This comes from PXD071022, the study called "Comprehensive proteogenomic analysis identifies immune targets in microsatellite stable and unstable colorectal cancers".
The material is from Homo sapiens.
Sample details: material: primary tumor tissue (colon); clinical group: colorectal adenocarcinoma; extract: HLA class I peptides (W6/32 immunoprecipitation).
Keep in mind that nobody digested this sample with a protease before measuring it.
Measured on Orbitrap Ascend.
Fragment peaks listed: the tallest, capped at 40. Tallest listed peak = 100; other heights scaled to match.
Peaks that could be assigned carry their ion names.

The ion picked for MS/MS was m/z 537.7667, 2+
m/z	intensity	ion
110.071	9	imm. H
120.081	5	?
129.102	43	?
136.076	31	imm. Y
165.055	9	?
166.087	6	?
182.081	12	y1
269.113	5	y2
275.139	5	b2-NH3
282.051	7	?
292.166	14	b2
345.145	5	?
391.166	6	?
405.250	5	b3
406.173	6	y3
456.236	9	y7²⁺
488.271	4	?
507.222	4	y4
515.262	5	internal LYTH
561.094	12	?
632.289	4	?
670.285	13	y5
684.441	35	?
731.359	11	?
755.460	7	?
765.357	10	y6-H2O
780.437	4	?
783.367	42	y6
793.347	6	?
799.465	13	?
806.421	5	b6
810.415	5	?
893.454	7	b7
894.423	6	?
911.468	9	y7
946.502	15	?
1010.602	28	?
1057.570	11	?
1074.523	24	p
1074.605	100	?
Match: YKLYTHSY (confidence 99%)
Mods: none
Molecular formula: C52H71N11O14
Calculated monoisotopic mass: 1073.5182 Da
Explained intensity: 39%
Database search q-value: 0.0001
From protein: Nucleoside diphosphate phosphatase ENTPD5 (ENTPD5, O75356)
Residues: 235-242
Taxon: Homo sapiens
Precursor neutral mass: 1073.519 Da
Order not fixed by the main ion series: none
Further peaks fit a co-eluting peptide: KM(ox)DPIISRV, charge 2, m/z 537.80; its peaks: b3 391.166, y6 684.441, y7 799.465, y8 946.502